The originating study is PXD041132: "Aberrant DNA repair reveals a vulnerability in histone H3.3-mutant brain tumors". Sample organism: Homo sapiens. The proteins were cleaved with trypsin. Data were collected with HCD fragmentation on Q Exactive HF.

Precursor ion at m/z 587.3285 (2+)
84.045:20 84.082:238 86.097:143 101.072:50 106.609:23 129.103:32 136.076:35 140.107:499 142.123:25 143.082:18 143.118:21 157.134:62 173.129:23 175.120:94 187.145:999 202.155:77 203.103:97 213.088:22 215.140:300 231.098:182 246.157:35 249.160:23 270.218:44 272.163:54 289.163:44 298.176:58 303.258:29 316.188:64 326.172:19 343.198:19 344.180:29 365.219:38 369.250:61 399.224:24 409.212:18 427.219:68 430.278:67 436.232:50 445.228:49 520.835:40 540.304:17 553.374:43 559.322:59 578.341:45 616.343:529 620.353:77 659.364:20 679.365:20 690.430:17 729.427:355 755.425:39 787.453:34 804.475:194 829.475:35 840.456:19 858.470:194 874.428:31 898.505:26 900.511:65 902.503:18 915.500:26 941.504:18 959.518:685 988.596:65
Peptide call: TITELGEK[Propionyl]AR, probability 0.90
Calculated monoisotopic mass: 1172.6401 Da
Error: +2.0 ppm
Backbone bonds with an ion: 8 of 9
Taxon: Homo sapiens
Measured neutral mass: 1172.642 Da
Order not fixed by the main ion series: T1-I2
Labelled peaks: 84.05 is imm(E-H2O) | 86.10 is imm(L/I) | 175.12 is y1 | 187.15 is a2 | 203.10 is TE-CO internal | 213.09 is TE-H2O internal | 215.14 is b2 | 231.10 is TE internal | 246.16 is y2 | 298.18 is b3-H2O | 316.19 is b3 | 326.17 is ITE-H2O internal | 344.18 is ITE internal | 365.22 is y6²⁺ | 427.22 is b4-H2O | 430.28 is y3 | 445.23 is b4 | 540.30 is b5-H2O | 559.32 is y4 | 616.34 is y5 | 729.43 is y6 | 840.46 is y7-H2O | 858.47 is y7 | 941.50 is y8-H2O | 959.52 is y8